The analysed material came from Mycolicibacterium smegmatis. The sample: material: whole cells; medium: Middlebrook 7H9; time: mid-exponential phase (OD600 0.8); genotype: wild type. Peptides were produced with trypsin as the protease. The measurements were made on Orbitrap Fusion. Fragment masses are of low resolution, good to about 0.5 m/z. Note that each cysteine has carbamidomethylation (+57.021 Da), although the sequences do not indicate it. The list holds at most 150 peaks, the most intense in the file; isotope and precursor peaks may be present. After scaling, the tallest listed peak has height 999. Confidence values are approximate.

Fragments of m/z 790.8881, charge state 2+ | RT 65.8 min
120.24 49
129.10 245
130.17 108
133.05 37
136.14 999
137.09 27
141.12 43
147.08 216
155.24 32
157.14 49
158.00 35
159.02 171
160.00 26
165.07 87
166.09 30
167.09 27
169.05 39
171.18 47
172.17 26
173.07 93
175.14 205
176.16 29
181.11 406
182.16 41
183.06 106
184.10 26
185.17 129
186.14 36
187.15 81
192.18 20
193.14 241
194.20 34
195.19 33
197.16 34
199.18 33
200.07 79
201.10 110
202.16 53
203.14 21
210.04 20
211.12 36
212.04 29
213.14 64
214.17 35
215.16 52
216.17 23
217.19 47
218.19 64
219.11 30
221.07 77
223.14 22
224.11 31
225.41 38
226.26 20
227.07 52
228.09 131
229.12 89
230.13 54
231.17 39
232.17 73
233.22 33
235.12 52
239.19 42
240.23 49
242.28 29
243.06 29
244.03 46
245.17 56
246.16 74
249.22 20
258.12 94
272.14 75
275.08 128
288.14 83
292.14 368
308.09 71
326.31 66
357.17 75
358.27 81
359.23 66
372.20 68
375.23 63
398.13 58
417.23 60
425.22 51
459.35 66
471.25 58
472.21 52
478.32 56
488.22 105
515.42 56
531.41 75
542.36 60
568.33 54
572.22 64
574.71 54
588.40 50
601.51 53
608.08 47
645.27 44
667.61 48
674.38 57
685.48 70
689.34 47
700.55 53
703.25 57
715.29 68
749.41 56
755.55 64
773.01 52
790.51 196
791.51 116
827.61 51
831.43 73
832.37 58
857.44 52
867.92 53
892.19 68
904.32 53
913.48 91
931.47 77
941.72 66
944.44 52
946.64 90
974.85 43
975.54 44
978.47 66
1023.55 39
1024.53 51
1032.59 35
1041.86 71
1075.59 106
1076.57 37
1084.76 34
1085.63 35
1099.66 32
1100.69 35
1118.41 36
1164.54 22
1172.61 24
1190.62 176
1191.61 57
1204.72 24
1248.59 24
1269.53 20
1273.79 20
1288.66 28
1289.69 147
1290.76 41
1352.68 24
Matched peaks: 147.08 -> y1; 601.51 -> y5; 831.43 -> y7; 946.64 -> y8; 1075.59 -> y9; 1190.62 -> y10; 1289.69 -> y11; 292.14 -> b2; 129.10 -> y1-H2O; 1172.61 -> y10-H2O; 275.08 -> b2-NH3; 488.22 -> b4-H2O; 478.32 -> a4; 1191.61 -> y10 isotope; 1290.76 -> y11 isotope
Rank 1: YQVDEDTEIEVLK
P(correct): 85%
Alternative assignments: YQVDEDTEIELVK [10%]
PTMs: none
Molecular formula: C69H109N15O27
Error: -0.1 ppm
Cleavages seen: 7 of 12
Source protein: Probable methylmalonyl-CoA mutase large subunit (MSMEG_3159, A0QX36)
Position in protein: 487-499
Organism: Mycolicibacterium smegmatis
Measured neutral mass: 1579.762 Da
Stretches of unproven order: Y1-Q2, T7-E8, I9-L12